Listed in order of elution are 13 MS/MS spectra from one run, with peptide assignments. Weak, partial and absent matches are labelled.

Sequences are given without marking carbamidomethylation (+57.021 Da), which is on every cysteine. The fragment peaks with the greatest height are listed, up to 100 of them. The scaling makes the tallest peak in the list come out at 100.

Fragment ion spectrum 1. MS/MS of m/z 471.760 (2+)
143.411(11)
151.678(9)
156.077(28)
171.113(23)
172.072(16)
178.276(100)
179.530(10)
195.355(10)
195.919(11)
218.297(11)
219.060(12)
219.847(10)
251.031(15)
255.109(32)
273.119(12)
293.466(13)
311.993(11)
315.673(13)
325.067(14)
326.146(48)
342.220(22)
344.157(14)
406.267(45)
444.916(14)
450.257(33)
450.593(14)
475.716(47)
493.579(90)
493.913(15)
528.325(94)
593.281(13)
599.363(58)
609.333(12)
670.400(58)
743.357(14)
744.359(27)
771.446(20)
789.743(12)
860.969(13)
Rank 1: (+43.01)-GATAAPQRK
Conf.: more likely than not
Peak assignments: 172.072 = b2; 255.109 = b3-H2O; 273.119 = b3; 326.146 = b4-H2O; 344.157 = b4; 528.325 = y4; 599.363 = y5; 670.400 = y6; 771.446 = y7

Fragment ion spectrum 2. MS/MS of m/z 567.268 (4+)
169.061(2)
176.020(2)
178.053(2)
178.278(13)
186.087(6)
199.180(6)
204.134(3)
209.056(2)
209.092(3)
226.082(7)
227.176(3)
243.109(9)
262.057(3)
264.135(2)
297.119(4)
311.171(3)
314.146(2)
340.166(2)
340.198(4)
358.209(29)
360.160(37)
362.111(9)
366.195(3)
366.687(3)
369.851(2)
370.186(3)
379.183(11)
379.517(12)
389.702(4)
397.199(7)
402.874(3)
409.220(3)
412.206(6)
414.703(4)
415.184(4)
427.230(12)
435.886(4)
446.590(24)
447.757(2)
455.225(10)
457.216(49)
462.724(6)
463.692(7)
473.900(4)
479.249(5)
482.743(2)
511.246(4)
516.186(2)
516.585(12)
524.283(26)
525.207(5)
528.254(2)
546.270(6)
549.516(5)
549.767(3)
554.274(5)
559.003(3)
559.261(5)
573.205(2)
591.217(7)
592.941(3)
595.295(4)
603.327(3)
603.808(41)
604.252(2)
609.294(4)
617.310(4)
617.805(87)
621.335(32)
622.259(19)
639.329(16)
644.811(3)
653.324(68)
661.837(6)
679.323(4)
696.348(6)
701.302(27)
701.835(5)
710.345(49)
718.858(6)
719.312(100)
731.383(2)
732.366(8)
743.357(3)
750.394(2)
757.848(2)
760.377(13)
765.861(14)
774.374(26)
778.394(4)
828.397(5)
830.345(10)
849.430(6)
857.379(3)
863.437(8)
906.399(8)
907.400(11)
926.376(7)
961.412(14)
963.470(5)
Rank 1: NRADHRSSPNVANQPPS(+79.97)PGGK
Conf.: almost certain
Chemical formula: C89H145N34O34P | Calculated monoisotopic mass: 2265.0400 Da | Share of listed intensity explained: 69%
Peak assignments: 186.087 = int. AN; 204.134 = y2; 243.109 = int. NQ; 311.171 = y7-H3PO4²⁺; 314.146 = int. ANQ; 340.198 = y4-H2O; 358.209 = y4; 360.160 = y7²⁺; 362.111 = int. PPS(+79.97); 366.687 = b6-H2O²⁺; 379.183 = b10³⁺; 379.517 = b10³⁺ iso1; 412.206 = b11³⁺; 415.184 = y8-H2O²⁺; 427.230 = y5-H3PO4; 435.886 = b12³⁺; 457.216 = b4; 462.724 = b8²⁺; 473.900 = b13³⁺; 511.246 = b9²⁺; 516.186 = int. PPS(+79.97)PG; 516.585 = b14³⁺; 524.283 = y6-H3PO4; 525.207 = y5; 559.261 = b10-H2O²⁺; 573.205 = int. PPS(+79.97)PGG; 604.252 = y6-H2O; 609.294 = b11-NH3²⁺; 617.805 = b11²⁺; 621.335 = y7-H3PO4; 622.259 = y6; 644.811 = b12-NH3²⁺; 653.324 = b12²⁺; 701.302 = y7-H2O; 701.835 = b13-NH3²⁺; 710.345 = b13²⁺; 719.312 = y7; 732.366 = b6-H2O; 765.861 = b14-NH3²⁺; 774.374 = b14²⁺; 830.345 = y8-NH3; 863.437 = y9-H3PO4; 961.412 = y9

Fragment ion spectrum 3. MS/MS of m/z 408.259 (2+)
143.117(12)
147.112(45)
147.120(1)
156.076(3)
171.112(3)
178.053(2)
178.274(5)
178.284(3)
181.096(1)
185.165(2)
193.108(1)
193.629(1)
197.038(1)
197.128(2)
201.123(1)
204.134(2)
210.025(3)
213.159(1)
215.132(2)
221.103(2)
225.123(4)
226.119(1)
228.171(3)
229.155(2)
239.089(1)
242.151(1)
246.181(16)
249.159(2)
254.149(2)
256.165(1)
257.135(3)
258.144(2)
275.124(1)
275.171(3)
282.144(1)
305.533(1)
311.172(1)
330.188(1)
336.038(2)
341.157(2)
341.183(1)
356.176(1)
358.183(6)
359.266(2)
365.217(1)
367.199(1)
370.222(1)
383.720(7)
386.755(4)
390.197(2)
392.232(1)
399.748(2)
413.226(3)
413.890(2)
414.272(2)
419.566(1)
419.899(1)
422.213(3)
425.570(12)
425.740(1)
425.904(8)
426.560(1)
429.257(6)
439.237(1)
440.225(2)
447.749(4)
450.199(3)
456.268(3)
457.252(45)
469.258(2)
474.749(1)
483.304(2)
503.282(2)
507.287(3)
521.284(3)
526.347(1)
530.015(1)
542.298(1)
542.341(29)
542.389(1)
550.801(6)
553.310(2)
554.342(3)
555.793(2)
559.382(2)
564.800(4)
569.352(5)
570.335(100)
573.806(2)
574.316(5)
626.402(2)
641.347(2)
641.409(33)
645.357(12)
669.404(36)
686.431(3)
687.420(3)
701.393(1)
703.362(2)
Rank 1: (+43.01)-GRTVIVK
Conf.: more likely than not
Peak assignments: 147.112 = y1; 185.165 = int. VI-CO; 201.123 = int. TV; 213.159 = int. VI; 228.171 = y2-H2O; 229.155 = y2-NH3; 246.181 = y2; 257.135 = b2; 330.188 = a3; 341.157 = b3-NH3; 358.183 = b3; 359.266 = y3; 399.748 = prec-NH3²⁺; 429.257 = a4; 439.237 = b4-H2O; 440.225 = b4-NH3; 457.252 = b4; 542.341 = a5; 553.310 = b5-NH3; 559.382 = y5; 570.335 = b5; 641.409 = a6; 669.404 = b6

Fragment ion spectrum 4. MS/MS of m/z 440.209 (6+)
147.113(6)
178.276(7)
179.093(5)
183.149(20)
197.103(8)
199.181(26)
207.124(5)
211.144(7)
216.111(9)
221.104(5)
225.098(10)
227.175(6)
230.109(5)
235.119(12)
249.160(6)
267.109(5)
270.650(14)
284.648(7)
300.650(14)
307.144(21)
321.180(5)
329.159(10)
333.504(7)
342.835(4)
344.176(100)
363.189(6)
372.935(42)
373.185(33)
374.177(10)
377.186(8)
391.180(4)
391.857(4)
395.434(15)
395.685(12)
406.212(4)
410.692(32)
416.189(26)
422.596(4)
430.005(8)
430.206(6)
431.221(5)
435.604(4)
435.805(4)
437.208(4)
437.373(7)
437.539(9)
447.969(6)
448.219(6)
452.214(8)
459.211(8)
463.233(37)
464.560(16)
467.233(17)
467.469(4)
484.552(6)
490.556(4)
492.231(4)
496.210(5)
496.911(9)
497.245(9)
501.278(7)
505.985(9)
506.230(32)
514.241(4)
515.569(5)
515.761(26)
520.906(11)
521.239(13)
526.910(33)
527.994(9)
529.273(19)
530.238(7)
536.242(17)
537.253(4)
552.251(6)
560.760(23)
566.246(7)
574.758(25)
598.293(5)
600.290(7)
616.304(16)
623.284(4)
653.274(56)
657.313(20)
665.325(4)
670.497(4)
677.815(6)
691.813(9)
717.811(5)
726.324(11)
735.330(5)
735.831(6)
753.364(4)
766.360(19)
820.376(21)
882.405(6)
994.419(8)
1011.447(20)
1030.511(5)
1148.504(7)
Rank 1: (+43.01)-RESLSHEEHPHSHPLYGHGVCK
Conf.: highly likely
Chemical formula: C112H166N38O35S | Calculated monoisotopic mass: 2635.2099 Da | Share of listed intensity explained: 57%
Peak assignments: 147.113 = y1; 183.149 = int. PL-CO; 197.103 = int. SH-CO; 207.124 = int. HP-CO; 211.144 = int. PL; 225.098 = int. SH; 235.119 = int. HP; 267.109 = int. HE; 300.650 = y5²⁺; 307.144 = y2; 329.159 = b2; 344.176 = y9³⁺; 377.186 = b6²⁺; 406.212 = y3; 410.692 = y7²⁺; 416.189 = b3; 437.208 = prec-H2O⁶⁺; 437.373 = prec-NH3⁶⁺; 437.539 = prec-NH3⁶⁺ iso1; 459.211 = int. HPHS; 463.233 = y4; 464.560 = y12³⁺; 467.233 = y8²⁺; 490.556 = b12³⁺; 496.911 = y13³⁺; 497.245 = y13³⁺ iso1; 501.278 = a4; 506.230 = b8²⁺; 515.761 = y9²⁺; 529.273 = b4; 536.242 = b13³⁺; 566.246 = b9-NH3²⁺; 574.758 = b9²⁺; 598.293 = b5-H2O; 600.290 = y5; 616.304 = b5; 623.284 = b10²⁺; 657.313 = y6; 691.813 = b11²⁺; 726.324 = b12-H2O²⁺; 735.330 = b12²⁺; 735.831 = b12²⁺ iso1; 753.364 = b6; 820.376 = y7; 882.405 = b7; 994.419 = b8-NH3; 1011.447 = b8; 1030.511 = y9; 1148.504 = b9

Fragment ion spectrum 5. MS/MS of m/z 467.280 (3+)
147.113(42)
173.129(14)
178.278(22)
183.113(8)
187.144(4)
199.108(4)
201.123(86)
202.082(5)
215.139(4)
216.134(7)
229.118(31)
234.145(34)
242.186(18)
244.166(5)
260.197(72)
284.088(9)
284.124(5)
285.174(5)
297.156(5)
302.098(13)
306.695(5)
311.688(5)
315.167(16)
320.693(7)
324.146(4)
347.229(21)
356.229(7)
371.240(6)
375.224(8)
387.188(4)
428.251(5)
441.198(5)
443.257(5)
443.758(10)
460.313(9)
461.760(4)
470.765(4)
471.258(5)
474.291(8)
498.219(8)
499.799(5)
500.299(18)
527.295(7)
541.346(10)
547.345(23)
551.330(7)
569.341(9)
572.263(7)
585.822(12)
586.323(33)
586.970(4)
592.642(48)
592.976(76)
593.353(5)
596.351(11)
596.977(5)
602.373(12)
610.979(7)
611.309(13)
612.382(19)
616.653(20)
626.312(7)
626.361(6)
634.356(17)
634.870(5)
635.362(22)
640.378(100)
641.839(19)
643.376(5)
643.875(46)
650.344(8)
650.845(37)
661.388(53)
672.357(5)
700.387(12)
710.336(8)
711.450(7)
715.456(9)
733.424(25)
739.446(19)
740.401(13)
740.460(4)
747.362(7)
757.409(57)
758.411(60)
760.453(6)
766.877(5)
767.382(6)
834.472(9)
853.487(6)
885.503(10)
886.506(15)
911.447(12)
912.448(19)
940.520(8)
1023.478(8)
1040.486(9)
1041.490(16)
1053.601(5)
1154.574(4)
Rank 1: ITRPTAVNSLISK
Conf.: almost certain
Chemical formula: C61H110N18O19 | Calculated monoisotopic mass: 1398.8195 Da | Share of listed intensity explained: 34%
Peak assignments: 147.113 = y1; 187.144 = a2; 215.139 = b2; 216.134 = y2-H2O; 234.145 = y2; 285.174 = b5²⁺; 297.156 = int. NSL-H2O; 311.688 = b6-H2O²⁺; 315.167 = int. NSL; 320.693 = b6²⁺; 347.229 = y3; 371.240 = b3; 428.251 = int. NSLI; 460.313 = y4; 461.760 = b9-H2O²⁺; 470.765 = b9²⁺; 541.346 = a5; 547.345 = y5; 551.330 = b5-H2O; 569.341 = b5; 593.353 = y11²⁺; 612.382 = a6; 634.870 = y12-H2O²⁺; 635.362 = y12-NH3²⁺; 640.378 = b6; 643.376 = y6-H2O; 643.875 = y12²⁺; 661.388 = y6; 711.450 = a7; 739.446 = b7; 760.453 = y7; 853.487 = b8; 940.520 = b9; 1053.601 = b10

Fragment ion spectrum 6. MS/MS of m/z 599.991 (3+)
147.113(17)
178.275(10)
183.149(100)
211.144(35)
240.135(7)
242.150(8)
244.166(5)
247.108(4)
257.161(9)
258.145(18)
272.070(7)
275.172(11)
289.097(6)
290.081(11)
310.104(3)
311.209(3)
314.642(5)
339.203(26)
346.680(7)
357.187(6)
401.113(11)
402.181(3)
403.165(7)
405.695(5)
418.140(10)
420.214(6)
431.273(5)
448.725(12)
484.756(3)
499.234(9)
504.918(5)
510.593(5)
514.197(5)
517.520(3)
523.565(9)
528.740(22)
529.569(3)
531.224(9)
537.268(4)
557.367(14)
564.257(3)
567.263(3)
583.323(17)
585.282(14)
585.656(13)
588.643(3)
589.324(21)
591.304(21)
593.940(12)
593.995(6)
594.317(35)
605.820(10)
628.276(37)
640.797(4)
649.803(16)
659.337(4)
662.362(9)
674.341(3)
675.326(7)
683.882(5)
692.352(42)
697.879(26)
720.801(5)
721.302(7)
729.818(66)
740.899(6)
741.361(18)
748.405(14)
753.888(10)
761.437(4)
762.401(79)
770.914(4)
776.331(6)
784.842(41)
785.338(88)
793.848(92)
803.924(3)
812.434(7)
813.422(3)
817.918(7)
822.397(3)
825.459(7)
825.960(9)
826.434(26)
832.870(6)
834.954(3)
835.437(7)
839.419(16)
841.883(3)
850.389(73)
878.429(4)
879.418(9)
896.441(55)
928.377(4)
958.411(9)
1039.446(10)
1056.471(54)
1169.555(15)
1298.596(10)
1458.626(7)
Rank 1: no confident match

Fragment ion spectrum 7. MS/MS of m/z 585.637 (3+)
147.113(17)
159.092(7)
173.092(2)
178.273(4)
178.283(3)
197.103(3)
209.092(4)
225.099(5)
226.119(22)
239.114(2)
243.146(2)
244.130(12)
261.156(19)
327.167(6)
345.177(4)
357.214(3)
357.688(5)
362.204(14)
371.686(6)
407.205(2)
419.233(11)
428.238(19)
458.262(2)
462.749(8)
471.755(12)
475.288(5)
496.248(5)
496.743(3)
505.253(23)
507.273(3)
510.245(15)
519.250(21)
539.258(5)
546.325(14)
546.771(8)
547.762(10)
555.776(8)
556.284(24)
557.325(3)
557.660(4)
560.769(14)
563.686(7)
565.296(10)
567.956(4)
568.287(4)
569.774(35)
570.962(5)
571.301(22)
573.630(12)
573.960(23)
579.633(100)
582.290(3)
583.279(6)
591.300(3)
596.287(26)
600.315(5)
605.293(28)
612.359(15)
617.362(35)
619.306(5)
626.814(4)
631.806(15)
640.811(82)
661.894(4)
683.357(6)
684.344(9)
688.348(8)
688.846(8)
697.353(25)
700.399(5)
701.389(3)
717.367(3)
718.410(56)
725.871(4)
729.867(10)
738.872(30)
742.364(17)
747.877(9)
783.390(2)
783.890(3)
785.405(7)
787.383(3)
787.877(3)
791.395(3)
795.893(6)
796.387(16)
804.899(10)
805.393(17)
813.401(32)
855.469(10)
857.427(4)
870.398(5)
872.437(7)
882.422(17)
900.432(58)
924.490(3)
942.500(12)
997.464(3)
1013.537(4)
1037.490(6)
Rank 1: (+43.01)-LRNEWASHTAALTNK
Conf.: highly likely
Chemical formula: C75H119N25O24 | Calculated monoisotopic mass: 1753.8860 Da | Share of listed intensity explained: 74%
Peak assignments: 147.113 = y1; 159.092 = imm. W; 173.092 = y3-NH3²⁺; 197.103 = int. SH-CO; 225.099 = int. SH; 239.114 = int. HT; 243.146 = y2-H2O; 244.130 = y2-NH3; 261.156 = y2; 345.177 = y3-NH3; 357.214 = int. TAAL; 362.204 = y3; 371.686 = b5²⁺; 407.205 = b6²⁺; 419.233 = y8-H2O²⁺; 428.238 = y8²⁺; 458.262 = y4-NH3; 462.749 = y9-H2O²⁺; 471.755 = y9²⁺; 475.288 = y4; 507.273 = y10²⁺; 510.245 = b8-H2O²⁺; 519.250 = b8²⁺; 539.258 = b4-NH3; 546.325 = y5; 556.284 = b4; 560.769 = b9-H2O²⁺; 569.774 = b9²⁺; 579.633 = prec-H2O³⁺; 596.287 = b10-H2O²⁺; 600.315 = y11²⁺; 605.293 = b10²⁺; 617.362 = y6; 631.806 = b11-H2O²⁺; 640.811 = b11²⁺; 688.348 = b12-H2O²⁺; 688.846 = b12-NH3²⁺; 697.353 = b12²⁺; 700.399 = y7-H2O; 701.389 = y7-NH3; 718.410 = y7; 738.872 = b13-H2O²⁺; 742.364 = b5; 747.877 = b13²⁺; 785.405 = a6; 791.395 = y14-NH3²⁺; 795.893 = b14-H2O²⁺; 804.899 = b14²⁺; 813.401 = b6; 855.469 = y8; 872.437 = a7; 882.422 = b7-H2O; 900.432 = b7; 924.490 = y9-H2O; 942.500 = y9; 1013.537 = y10; 1037.490 = b8

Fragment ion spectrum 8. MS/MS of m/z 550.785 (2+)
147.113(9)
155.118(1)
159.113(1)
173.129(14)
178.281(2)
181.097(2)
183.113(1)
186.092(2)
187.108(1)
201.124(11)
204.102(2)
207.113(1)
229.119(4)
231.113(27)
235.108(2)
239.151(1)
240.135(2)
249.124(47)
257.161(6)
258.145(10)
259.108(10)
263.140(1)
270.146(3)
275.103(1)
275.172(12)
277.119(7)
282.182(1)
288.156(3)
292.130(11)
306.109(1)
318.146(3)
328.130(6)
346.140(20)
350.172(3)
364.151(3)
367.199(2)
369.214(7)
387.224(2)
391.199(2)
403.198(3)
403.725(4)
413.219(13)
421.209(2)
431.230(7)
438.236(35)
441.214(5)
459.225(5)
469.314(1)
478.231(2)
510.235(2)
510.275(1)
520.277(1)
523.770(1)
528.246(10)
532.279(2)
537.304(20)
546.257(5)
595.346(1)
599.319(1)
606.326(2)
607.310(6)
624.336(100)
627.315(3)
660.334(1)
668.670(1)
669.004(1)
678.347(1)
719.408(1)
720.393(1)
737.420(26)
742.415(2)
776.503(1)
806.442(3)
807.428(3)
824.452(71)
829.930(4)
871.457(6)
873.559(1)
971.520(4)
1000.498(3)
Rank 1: VEEFTTFVK selected as M+1
Conf.: about even
Peak assignments: 147.113 = y1; 201.124 = a2; 229.119 = b2; 595.346 = y5; 742.415 = y6; 871.457 = y7; 1000.498 = y8

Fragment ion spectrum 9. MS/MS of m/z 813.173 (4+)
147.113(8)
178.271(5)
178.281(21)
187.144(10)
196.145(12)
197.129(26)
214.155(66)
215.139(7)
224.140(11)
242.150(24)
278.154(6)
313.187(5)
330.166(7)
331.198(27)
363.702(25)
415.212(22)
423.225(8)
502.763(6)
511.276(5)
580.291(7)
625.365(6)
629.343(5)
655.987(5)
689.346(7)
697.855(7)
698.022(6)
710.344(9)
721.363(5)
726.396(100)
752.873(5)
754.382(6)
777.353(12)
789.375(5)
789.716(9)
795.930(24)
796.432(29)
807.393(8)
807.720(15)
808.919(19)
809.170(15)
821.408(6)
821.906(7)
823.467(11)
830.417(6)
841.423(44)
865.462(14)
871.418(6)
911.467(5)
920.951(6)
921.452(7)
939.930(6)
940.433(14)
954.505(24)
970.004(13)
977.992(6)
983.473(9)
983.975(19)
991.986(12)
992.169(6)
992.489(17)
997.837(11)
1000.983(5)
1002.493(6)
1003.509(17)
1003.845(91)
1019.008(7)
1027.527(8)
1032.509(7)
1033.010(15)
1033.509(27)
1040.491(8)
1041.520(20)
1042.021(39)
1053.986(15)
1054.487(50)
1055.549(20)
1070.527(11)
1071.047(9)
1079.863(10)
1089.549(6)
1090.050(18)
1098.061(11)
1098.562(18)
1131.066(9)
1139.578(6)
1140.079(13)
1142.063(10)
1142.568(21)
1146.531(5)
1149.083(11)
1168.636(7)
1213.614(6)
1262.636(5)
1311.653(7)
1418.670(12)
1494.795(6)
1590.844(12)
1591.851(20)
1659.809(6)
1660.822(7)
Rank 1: QLPERNLTSASNPNHPPEVLTLDPTLHMK
Conf.: almost certain
Chemical formula: C141H229N41O45S | Calculated monoisotopic mass: 3248.6612 Da | Share of listed intensity explained: 60%
Peak assignments: 147.113 = y1; 187.144 = int. LT-CO; 197.129 = int. LT-H2O; 214.155 = a2; 215.139 = int. LT; 224.140 = b2-H2O; 242.150 = b2; 278.154 = y2; 330.166 = int. TLD; 363.702 = y6²⁺; 415.212 = y3; 423.225 = int. PPEV; 511.276 = y4-NH3; 580.291 = int. PTLHM; 629.343 = y5; 721.363 = b6-NH3; 726.396 = y6; 752.873 = b14-H2O²⁺; 795.930 = y14²⁺; 796.432 = y14²⁺ iso1; 808.919 = prec-NH3⁴⁺; 809.170 = prec-NH3⁴⁺ iso1; 821.408 = b15-H2O²⁺; 821.906 = b15-NH3²⁺; 830.417 = b15²⁺; 841.423 = y7; 954.505 = y8; 970.004 = y17²⁺; 983.473 = b18-NH3²⁺; 983.975 = b18-NH3²⁺ iso1; 991.986 = b18²⁺; 992.489 = b18²⁺ iso1; 1003.509 = y27³⁺; 1032.509 = b19-H2O²⁺; 1033.010 = b19-NH3²⁺; 1033.509 = b19-NH3²⁺ iso1; 1041.520 = b19²⁺; 1042.021 = b19²⁺ iso1; 1055.549 = y9; 1089.549 = b20-NH3²⁺; 1098.061 = b20²⁺; 1098.562 = b20²⁺ iso1; 1139.578 = b21-H2O²⁺; 1140.079 = b21-NH3²⁺; 1168.636 = y10; 1262.636 = b23²⁺; 1311.653 = b12; 1590.844 = y14; 1591.851 = y14 iso1; 1659.809 = b15; 1660.822 = b15 iso1

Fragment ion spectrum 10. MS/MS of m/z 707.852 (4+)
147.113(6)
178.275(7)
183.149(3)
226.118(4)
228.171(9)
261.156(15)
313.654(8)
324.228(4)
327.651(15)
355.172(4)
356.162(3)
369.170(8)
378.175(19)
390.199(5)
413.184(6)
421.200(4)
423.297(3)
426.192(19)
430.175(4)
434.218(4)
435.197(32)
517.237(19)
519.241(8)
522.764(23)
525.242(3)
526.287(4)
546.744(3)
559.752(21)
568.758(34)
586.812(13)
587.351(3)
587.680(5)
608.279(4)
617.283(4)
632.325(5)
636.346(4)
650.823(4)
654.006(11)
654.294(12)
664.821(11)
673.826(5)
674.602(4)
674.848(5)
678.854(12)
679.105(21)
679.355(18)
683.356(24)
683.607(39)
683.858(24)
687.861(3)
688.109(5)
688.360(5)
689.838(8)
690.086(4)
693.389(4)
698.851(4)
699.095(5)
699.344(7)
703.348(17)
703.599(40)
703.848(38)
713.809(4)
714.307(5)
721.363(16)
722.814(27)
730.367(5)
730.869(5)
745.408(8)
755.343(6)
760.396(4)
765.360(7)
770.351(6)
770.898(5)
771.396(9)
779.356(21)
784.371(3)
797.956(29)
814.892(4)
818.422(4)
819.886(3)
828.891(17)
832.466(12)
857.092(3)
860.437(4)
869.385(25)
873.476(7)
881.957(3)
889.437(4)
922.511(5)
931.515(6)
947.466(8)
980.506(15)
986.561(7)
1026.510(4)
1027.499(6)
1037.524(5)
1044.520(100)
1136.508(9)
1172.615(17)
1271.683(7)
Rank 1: RTGSDHTNPTS(+79.97)PLLVKPSDLLEENK
Conf.: highly likely
Chemical formula: C117H195N34O45P | Calculated monoisotopic mass: 2827.3753 Da | Share of listed intensity explained: 75%
Peak assignments: 147.113 = y1; 228.171 = int. VK; 261.156 = y2; 324.228 = int. PLL; 327.651 = b6²⁺; 369.170 = b7-H2O²⁺; 378.175 = b7²⁺; 390.199 = y3; 423.297 = int. PLLV; 426.192 = b8-H2O²⁺; 435.197 = b8²⁺; 517.237 = b5; 519.241 = y4; 522.764 = y9²⁺; 525.242 = b10-H2O²⁺; 526.287 = int. PSDLL; 568.758 = b11-H3PO4²⁺; 586.812 = y10²⁺; 617.283 = b12-H3PO4²⁺; 632.325 = y5; 636.346 = y11²⁺; 654.006 = y17³⁺; 654.294 = b6; 673.826 = b13-H3PO4²⁺; 683.356 = prec-H3PO4⁴⁺; 683.607 = prec-H3PO4⁴⁺ iso1; 683.858 = prec-H3PO4⁴⁺ iso2; 703.348 = prec-H2O⁴⁺; 703.599 = prec-NH3⁴⁺; 703.848 = prec-NH3⁴⁺ iso1; 713.809 = b13-H2O²⁺; 714.307 = b13-NH3²⁺; 722.814 = b13²⁺; 730.367 = b14-H3PO4²⁺; 730.869 = b14-H3PO4²⁺ iso1; 745.408 = y6; 755.343 = b7; 770.351 = b14-H2O²⁺; 771.396 = y20³⁺; 779.356 = b14²⁺; 797.956 = y14²⁺; 819.886 = b15-H2O²⁺; 828.891 = b15²⁺; 832.466 = y15-H3PO4²⁺; 860.437 = y7; 869.385 = b8; 931.515 = y17-H3PO4²⁺; 947.466 = y8; 980.506 = y17²⁺; 1026.510 = y9-H2O; 1027.499 = y9-NH3; 1037.524 = y18²⁺; 1044.520 = y9; 1136.508 = b11-H3PO4; 1172.615 = y10; 1271.683 = y11

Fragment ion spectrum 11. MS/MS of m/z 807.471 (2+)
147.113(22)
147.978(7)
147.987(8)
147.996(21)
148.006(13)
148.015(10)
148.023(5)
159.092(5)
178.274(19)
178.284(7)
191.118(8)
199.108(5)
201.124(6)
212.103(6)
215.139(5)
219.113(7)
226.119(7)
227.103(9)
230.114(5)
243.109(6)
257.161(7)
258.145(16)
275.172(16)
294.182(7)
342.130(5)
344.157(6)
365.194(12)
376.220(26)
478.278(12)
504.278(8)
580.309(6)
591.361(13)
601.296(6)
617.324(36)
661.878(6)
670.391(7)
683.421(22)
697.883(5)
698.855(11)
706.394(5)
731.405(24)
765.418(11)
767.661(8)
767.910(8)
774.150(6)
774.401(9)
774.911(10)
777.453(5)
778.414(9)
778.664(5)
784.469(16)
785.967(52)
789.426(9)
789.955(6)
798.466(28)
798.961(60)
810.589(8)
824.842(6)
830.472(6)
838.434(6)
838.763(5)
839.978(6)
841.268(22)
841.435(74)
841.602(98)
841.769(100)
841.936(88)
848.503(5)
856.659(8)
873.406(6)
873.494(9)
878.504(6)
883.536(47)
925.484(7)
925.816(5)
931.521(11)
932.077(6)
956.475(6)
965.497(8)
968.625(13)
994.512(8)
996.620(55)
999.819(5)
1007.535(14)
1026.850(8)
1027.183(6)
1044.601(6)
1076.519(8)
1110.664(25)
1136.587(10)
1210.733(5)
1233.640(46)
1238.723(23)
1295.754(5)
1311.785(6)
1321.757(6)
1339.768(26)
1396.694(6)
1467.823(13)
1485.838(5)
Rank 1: (+43.01)-SIARVLTVINQTQK
Conf.: more likely than not
Peak assignments: 147.113 = y1; 226.119 = b2-H2O; 257.161 = y2-H2O; 258.145 = y2-NH3; 275.172 = y2; 344.157 = int. NQT; 376.220 = y3; 504.278 = y4; 601.296 = y5-NH3; 661.878 = b12-NH3²⁺; 670.391 = b12²⁺; 683.421 = b6; 731.405 = y6; 784.469 = b7; 798.466 = prec-H2O²⁺; 798.961 = prec-NH3²⁺; 830.472 = y7; 883.536 = b8; 931.521 = y8; 968.625 = a9; 996.620 = b9; 1044.601 = y9; 1110.664 = b10; 1210.733 = a11; 1238.723 = b11; 1321.757 = b12-H2O; 1339.768 = b12; 1467.823 = b13

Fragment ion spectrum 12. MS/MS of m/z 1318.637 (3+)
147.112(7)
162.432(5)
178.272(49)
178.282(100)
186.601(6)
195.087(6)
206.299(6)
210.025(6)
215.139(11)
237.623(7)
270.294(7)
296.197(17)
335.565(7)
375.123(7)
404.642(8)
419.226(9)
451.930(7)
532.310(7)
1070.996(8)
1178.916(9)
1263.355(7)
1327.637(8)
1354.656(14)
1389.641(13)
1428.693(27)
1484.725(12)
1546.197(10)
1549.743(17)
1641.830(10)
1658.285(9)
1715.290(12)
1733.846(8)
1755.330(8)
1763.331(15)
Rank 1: ITVNPDSEELFSDNENNFVFQVANERNNLALGNTK selected as M+1
Conf.: about even
Peak assignments: 147.112 = y1; 215.139 = b2; 296.197 = b3-H2O; 419.226 = y4; 532.310 = y5; 1354.656 = y24²⁺; 1484.725 = y26²⁺; 1763.331 = y31²⁺

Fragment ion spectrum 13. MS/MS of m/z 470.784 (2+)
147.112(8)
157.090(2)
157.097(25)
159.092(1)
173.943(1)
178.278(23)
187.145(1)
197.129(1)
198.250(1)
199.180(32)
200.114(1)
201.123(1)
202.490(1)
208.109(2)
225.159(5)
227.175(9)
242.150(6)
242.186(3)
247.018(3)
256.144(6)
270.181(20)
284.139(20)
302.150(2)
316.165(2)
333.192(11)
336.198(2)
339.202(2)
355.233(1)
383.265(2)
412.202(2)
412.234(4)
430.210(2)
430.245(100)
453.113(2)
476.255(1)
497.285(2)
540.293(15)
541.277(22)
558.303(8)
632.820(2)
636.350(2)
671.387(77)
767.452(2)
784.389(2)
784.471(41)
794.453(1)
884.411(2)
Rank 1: (+43.01)-LILQPWK
Conf.: highly likely
Chemical formula: C46H73N11O10 | Calculated monoisotopic mass: 939.5542 Da | Share of listed intensity explained: 87%
Peak assignments: 147.112 = y1; 157.097 = b1; 159.092 = imm. W; 199.180 = int. IL-CO; 227.175 = int. IL; 242.150 = int. LQ; 242.186 = a2; 256.144 = int. PW-CO; 270.181 = b2; 284.139 = int. PW; 316.165 = y2-NH3; 333.192 = y2; 336.198 = y5²⁺; 339.202 = int. LQP; 355.233 = int. ILQ; 383.265 = b3; 412.234 = y3-H2O; 430.245 = y3; 540.293 = y4-H2O; 541.277 = y4-NH3; 558.303 = y4; 671.387 = y5; 767.452 = y6-NH3; 784.471 = y6; 794.453 = b6

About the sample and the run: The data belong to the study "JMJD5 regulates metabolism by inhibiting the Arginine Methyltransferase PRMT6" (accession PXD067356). Organisms in this study: Homo sapiens and Mus musculus. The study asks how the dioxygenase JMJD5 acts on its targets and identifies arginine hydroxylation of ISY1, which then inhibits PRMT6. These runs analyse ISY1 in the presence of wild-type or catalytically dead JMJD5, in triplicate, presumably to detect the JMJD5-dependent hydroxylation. Sample details: genotype: JMJD5 wild type. Proteins were subjected to digestion with trypsin. Tandem mass spectra were obtained on Orbitrap Fusion Lumos by means of HCD fragmentation.